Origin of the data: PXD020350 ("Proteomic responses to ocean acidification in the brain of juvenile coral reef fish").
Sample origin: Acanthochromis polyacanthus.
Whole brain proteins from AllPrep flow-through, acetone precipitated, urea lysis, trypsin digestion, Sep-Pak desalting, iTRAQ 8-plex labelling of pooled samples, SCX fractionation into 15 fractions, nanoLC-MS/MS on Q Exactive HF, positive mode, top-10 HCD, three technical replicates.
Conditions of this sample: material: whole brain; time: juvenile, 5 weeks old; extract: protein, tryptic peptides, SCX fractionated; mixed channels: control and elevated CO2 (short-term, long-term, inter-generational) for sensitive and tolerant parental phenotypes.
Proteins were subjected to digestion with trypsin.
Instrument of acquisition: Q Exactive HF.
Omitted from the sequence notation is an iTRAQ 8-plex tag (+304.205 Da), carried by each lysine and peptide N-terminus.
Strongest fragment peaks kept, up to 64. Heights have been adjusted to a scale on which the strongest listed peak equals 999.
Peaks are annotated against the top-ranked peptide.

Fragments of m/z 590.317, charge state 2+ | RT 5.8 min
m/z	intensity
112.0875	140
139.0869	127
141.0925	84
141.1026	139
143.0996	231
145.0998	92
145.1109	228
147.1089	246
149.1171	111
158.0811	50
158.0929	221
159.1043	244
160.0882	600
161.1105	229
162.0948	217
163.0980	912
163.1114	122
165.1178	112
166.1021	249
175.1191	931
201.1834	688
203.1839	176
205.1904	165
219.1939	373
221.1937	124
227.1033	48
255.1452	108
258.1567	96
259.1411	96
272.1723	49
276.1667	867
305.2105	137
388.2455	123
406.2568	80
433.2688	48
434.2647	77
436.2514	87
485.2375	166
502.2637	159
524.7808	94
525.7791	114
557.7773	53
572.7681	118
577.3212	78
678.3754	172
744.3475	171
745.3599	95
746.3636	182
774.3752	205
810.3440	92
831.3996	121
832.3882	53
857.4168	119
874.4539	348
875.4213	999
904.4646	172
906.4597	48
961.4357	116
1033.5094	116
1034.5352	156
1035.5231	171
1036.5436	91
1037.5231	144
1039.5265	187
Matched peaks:
  175.1191 y1 +R
  276.1667 y2 +T
  502.2637 y4 +PE
  774.3752 y7 +GNT
  406.2568 b1 +T
  577.3212 b3 +GN
  678.3754 b4 +T
  904.4646 b6 +PE
  158.0929 y1-NH3
  258.1567 y2-H2O
  259.1411 y2-NH3
  485.2375 y4-NH3
  112.0875 R-NH3 immonium
  305.2105 cleaved tag
Peptide call: TGNTPETR [0.99]
Elemental formula: C41[13C]7H82N15[15N]O18; Calculated monoisotopic mass: 1178.6198 Da; Share of listed intensity explained: 27%; From protein: Splicing factor 3B subunit 6 (A0A3Q1FX96); Position in protein: 50-57; Protein's organism: Acanthochromis polyacanthus; Precursor neutral mass: 1178.619 Da